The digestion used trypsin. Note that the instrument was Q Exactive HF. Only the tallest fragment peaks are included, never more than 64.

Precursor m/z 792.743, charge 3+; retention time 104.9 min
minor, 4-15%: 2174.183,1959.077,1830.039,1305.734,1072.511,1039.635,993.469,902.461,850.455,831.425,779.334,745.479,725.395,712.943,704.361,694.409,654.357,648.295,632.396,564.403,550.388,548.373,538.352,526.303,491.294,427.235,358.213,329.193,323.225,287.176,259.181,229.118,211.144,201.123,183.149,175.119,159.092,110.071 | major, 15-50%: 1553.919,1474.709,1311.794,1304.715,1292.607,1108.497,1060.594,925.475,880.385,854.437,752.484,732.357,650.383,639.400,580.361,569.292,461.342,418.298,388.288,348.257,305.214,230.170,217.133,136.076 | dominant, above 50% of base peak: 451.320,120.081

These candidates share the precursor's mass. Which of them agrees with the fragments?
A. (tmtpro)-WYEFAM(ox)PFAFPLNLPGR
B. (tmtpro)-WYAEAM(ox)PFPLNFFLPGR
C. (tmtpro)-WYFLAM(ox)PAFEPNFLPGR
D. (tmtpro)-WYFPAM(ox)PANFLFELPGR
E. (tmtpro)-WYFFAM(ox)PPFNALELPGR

The peptide is (tmtpro)-WYAEAM(ox)PFPLNFFLPGR (B). Ion matches (b and y): 4 for A, 11 for B, 4 for C, 5 for D and 4 for E.

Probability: 99%
Identified fragments: 120.081 is imm. F, 136.076 is imm. Y, 159.092 is imm. W, 175.119 is y1, 305.214 is whole tag, 329.193 is y3, 358.213 is int FPL, 491.294 is b1, 654.357 is b2, 725.395 is b3, 850.455 is y7, 854.437 is b4, 925.475 is b5, 1060.594 is y9, 1072.511 is b6, 1304.715 is y11